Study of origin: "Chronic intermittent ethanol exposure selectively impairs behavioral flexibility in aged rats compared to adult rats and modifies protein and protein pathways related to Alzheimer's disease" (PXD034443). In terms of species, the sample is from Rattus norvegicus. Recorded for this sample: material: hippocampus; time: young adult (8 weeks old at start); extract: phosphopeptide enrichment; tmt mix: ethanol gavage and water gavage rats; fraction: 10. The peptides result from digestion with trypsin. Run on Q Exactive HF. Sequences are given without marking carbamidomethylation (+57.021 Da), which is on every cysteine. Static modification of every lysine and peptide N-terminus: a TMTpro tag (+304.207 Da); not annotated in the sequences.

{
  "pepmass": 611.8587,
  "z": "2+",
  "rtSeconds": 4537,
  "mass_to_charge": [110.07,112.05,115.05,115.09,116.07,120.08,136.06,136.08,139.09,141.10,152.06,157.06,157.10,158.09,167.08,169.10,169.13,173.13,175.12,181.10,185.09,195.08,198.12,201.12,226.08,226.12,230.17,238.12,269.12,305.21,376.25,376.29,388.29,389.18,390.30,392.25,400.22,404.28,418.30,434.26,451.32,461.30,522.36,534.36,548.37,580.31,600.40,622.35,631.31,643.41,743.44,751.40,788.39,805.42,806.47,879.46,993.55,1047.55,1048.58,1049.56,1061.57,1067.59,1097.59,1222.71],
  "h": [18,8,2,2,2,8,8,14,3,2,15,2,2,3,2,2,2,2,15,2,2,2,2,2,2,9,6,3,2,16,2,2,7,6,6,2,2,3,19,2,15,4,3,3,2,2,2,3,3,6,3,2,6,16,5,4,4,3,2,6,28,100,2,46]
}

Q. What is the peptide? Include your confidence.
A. LPQYLER - very likely

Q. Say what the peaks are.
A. Imm-Y = 136.08, y(1)-NH3 = 158.09, y(1) = 175.12, whole tag = 305.21, internal-PQY = 389.18, a(1) = 390.30, y(3)-NH3 = 400.22, b(1) = 418.30, y(4) = 580.31, internal-PQYLE = 631.31, b(3) = 643.41, y(6)-NH3 = 788.39, y(6) = 805.42, b(4) = 806.47, prec = 1222.71